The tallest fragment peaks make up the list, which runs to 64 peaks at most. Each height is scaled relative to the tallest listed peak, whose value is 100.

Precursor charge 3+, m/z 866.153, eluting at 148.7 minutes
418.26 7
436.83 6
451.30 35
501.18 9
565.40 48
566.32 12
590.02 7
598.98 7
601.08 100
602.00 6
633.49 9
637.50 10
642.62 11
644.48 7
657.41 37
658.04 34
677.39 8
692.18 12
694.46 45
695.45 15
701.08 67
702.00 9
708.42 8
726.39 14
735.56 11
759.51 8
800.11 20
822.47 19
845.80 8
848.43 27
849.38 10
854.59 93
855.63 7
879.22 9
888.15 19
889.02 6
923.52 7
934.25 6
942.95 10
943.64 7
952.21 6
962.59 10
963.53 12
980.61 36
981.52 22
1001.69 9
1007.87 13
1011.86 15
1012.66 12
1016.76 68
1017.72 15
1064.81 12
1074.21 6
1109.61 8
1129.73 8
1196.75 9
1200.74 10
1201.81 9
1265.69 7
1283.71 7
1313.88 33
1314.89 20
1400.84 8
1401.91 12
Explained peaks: 418.26 b1; 436.83 b5 2+; 451.30 y1; 565.40 y2; 566.32 y2 iso1; 598.98 y8 2+; 601.08 b8 2+; 633.49 y9-H2O 2+; 642.62 y9 2+; 644.48 b3; 657.41 b9 2+; 677.39 y3-NH3; 692.18 b10-H2O 2+; 694.46 y3; 695.45 y3 iso1; 701.08 b10 2+; 735.56 b11-H2O 2+; 759.51 b4; 800.11 b12-H2O 2+; 822.47 y4; 854.59 b5-H2O; 855.63 b5-H2O iso1; 879.22 b14-H2O 2+; 888.15 b14 2+; 923.52 y5; 952.21 b15 2+; 962.59 y6-H2O; 963.53 y6-NH3; 980.61 y6; 981.52 y6 iso1; 1001.69 b6; 1016.76 b16 2+; 1064.81 b17-H2O 2+; 1109.61 y7; 1129.73 b7; 1196.75 y8; 1200.74 b8; 1201.81 b8 iso1; 1265.69 y9-H2O; 1283.71 y9; 1313.88 b9; 1314.89 b9 iso1; 1400.84 b10
Plausible peptides:
1. (tmtpro)-ILLDLEQALSSEGTQENK(tmtpro)	almost certain, 99%
Modifications: a TMTpro tag on the N-terminus and a TMTpro tag on K18
Formula: C100[13C]14H192N24[15N]4O39
Monoisotopic mass: 2595.4253 Da
Intensity explained: 79%
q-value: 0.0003
Protein's organism: Homo sapiens
Measured neutral mass: 2595.437 Da

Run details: The origin of the sample is Homo sapiens. The sample: strain: HEK293A; material: cells; extract: streptavidin pulldown of biotinylated proteins; multiplexed conditions: Galphaq(Q209L)-TurboID, Galphaq(wild type)-TurboID, TurboID-CaaX control. Peptides were produced with trypsin as the protease. Acquisition details: instrument Orbitrap Fusion, fragmentation CID. The fragment scans are low resolution (about ±0.5 m/z).